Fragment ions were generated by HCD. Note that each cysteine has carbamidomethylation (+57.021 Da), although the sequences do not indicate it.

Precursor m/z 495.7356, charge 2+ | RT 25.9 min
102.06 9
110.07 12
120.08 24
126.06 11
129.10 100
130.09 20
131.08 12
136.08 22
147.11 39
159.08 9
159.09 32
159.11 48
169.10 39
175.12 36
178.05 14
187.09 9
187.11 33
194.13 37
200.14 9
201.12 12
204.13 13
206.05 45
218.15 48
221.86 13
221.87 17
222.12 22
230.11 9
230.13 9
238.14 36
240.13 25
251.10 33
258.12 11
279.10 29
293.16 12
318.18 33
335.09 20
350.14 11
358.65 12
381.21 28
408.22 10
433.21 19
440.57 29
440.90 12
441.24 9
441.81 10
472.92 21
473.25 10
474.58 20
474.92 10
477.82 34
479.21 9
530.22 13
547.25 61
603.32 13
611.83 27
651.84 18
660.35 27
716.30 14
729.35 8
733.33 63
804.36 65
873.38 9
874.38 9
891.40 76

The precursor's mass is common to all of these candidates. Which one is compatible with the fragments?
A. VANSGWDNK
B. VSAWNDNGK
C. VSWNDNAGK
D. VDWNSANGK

Option B: VSAWNDNGK.

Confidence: firm
Explained peaks:
129.10  y1-18
130.09  y1-17
131.08  int. SA-28
147.11  y1
159.08  int. SA
159.09  immonium W
159.11  a2
169.10  b2-18
187.11  b2
204.13  y2
230.13  int. AW-28
240.13  b3-18
258.12  int. AW
318.18  y3
358.65  y6-17^2+
433.21  y4
530.22  y5-17
547.25  y5
716.30  y6-17
733.33  y6
804.36  y7
873.38  y8-18
874.38  y8-17
891.40  y8